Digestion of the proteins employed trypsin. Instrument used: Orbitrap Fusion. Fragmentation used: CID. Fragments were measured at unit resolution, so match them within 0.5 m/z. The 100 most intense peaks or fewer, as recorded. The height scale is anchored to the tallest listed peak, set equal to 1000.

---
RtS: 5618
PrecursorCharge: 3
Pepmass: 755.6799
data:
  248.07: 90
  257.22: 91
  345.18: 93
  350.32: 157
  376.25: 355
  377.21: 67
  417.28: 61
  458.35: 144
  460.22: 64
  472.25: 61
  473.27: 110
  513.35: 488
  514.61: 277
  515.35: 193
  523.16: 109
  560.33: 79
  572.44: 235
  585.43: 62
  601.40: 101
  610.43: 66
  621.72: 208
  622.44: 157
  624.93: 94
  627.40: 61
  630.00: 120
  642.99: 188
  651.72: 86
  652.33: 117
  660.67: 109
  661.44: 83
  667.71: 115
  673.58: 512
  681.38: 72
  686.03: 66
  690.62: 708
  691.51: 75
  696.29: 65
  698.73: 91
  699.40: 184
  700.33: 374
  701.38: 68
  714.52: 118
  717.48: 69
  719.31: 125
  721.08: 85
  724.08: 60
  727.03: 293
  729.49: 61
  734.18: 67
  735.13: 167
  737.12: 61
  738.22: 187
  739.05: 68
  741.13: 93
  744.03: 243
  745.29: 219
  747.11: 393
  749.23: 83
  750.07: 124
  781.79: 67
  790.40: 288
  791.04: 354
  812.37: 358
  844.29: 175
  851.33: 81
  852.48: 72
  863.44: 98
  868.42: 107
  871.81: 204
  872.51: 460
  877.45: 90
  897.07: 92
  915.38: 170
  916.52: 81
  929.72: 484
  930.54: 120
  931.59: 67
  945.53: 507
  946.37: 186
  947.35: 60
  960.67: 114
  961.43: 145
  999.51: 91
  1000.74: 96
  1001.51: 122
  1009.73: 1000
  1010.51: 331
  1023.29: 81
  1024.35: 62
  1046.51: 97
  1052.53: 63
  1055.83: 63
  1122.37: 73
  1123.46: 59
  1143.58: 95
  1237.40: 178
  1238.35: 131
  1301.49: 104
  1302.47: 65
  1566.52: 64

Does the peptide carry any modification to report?
Yes, the following: carbamidomethylation on C2, carbamidomethylation on C3 and a TMT 6/10/11-plex tag on K16.

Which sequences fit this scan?
SC[+57.0215]C[+57.0215]DYSLHVDISEWHK[+229.1629]
Match probability: 99%

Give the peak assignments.
ion	m/z
y(1)	376.25
y(2)	513.35
y(2)++	257.22
y(3)	699.40
y(3)++	350.32
y(5)	915.38
y(5)++	458.35
y(7)	1143.58
y(7)++	572.44
y(8)++	621.72
y(9)++	690.62
y(10)++	747.11
y(11)++	790.40
y(12)++	871.81
y(13)++	929.72
y(14)++	1009.73
y(14)+++	673.58
b(2)	248.07
b(4)	523.16
b(5)	686.03
b(8)	1023.29
b(9)	1122.37
b(10)	1237.40
b(12)++	719.31
b(13)	1566.52
b(15)++	945.53
b(10)-H2O++	610.43
p-H2O+++	750.07
y(1) 13C	377.21
y(5) 13C	916.52
b(8) 13C	1024.35
b(9) 13C	1123.46
b(10) 13C	1238.35

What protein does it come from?
Dihydropyrimidinase-related protein 2 (DPYSL2, Q16555), residues 131 to 146.